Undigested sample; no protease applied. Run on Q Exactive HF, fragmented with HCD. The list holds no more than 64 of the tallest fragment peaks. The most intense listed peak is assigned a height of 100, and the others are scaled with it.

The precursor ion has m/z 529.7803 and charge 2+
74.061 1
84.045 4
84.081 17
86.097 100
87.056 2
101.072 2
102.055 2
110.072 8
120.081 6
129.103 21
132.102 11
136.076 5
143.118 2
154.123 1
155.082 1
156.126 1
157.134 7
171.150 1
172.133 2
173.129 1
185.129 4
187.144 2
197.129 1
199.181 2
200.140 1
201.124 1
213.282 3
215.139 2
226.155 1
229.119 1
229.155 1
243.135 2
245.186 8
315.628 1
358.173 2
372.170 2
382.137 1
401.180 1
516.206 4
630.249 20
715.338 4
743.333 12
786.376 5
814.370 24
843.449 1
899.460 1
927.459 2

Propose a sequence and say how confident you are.
REDDNIAII
P(correct): 0.99

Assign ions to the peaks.
- E-H2O immonium, 84.045
- L/I immonium, 86.097
- N immonium, 87.056
- E immonium, 102.055
- y1, 132.102
- internal IA-CO, 157.134
- internal IA, 185.129
- y2, 245.186
- b5^2, 315.628
- b6^2, 372.170
- b3, 401.180
- b4, 516.206
- b5, 630.249
- a6, 715.338
- b6, 743.333
- a7, 786.376
- b7, 814.370
- a8, 899.460
- b8, 927.459

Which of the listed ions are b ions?
b3, b4, b5, b6, b7 and b8.

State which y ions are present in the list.
y1 and y2.

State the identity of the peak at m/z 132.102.
The peak at m/z 132.102 is y1: the last residue (I), charge 1+.